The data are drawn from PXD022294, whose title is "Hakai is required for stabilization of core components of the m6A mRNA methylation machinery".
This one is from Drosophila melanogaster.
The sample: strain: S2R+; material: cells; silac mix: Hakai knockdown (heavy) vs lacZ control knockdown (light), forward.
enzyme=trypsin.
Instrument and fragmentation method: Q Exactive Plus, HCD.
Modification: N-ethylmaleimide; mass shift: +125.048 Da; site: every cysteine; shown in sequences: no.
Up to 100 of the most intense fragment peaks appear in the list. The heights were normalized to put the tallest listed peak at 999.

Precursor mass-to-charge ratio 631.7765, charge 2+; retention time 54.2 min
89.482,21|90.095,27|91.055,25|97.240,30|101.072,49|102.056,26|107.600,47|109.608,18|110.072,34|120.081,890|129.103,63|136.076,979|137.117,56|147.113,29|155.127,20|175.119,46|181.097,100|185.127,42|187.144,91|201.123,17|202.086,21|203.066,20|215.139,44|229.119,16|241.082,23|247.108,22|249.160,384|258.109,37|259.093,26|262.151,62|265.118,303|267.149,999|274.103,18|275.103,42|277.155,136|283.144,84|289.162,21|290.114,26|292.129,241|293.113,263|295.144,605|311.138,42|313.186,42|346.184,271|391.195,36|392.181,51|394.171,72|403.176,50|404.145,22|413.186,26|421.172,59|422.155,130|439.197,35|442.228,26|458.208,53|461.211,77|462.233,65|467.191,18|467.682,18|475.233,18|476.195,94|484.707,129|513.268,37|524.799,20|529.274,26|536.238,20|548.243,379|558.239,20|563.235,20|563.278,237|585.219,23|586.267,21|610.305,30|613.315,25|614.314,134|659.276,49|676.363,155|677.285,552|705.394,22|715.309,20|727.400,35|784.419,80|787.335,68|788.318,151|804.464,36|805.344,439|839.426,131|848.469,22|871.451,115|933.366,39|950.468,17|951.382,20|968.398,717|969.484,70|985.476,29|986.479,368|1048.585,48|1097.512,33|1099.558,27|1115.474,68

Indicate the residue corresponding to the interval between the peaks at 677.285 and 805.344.
The residue matching the gap of 128.059 is glutamine (Q), residue mass 128.059.

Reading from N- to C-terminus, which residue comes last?
Arginine [R].

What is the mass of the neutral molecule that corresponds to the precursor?
1261.538 Da [(m/z − 1.00728) × 2].

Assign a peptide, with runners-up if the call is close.
FFYQESDGGGR
Confidence: near certain

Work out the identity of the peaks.
101.072 [imm Q]; 102.056 [imm E]; 120.081 [imm F]; 136.076 [imm Y]; 175.119 [y1]; 203.066 [SD internal]; 258.109 [QE internal]; 267.149 [a2]; 283.144 [FY-CO internal]; 289.162 [y3]; 292.129 [YQ internal]; 295.144 [b2]; 311.138 [FY internal]; 346.184 [y4]; 394.171 [y8-H2O 2+]; 403.176 [y8 2+]; 421.172 [YQE internal]; 439.197 [FYQ internal]; 458.208 [b3]; 461.211 [y5]; 476.195 [y9-NH3 2+]; 484.707 [y9 2+]; 548.243 [y6]; 558.239 [y10 2+]; 586.267 [b4]; 659.276 [y7-H2O]; 677.285 [y7]; 715.309 [b5]; 787.335 [y8-H2O]; 788.318 [y8-NH3]; 805.344 [y8]; 951.382 [y9-NH3]; 1115.474 [y10]
Likely interfering peptide: YEEYLTAESR, charge 2, m/z 630.79; its peaks: 262.151 [y2]; 293.113 [b2]; 391.195 [y3]; 422.155 [b3]; 462.233 [y4]; 563.278 [y5]; 585.219 [b4]; 676.363 [y6]; 839.426 [y7]; 1097.512 [y9]